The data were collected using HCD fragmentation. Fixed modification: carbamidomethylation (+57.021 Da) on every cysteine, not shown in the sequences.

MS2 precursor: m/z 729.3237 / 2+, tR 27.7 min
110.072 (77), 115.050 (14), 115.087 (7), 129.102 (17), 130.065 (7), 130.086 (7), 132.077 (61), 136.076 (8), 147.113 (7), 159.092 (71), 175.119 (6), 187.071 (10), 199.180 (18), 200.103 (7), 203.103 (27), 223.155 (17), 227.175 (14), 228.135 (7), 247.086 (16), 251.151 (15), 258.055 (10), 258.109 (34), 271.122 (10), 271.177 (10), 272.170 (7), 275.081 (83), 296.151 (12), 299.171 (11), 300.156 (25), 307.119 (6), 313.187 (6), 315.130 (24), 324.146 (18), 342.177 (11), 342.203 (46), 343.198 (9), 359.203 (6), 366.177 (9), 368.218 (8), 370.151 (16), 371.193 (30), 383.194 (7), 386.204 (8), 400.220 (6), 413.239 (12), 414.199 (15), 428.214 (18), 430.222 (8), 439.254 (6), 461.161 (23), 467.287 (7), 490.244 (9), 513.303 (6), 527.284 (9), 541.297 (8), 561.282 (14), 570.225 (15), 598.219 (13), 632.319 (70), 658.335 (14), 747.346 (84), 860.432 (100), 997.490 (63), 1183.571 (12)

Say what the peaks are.
203.103: y2 | 359.203: y3 | 490.244: y4 | 561.282: y5 | 632.319: y6 | 747.346: y7 | 860.432: y8 | 997.490: y9 | 1183.571: y10 | 275.081: b2 | 461.161: b3 | 598.219: b4 | 342.177: y3-17 | 258.055: b2-17 | 247.086: a2 | 570.225: a4 | 187.071: internal DA | 223.155: internal HL-28 | 251.151: internal HL | 258.109: internal DAA | 296.151: internal WH-28 | 300.156: internal LDA | 324.146: internal WH | 366.177: internal HLD | 371.193: internal LDAA | 430.222: internal AAMR | 110.072: immonium H | 159.092: immonium W

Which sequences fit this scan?
NCWHLDAAMRPS, 99%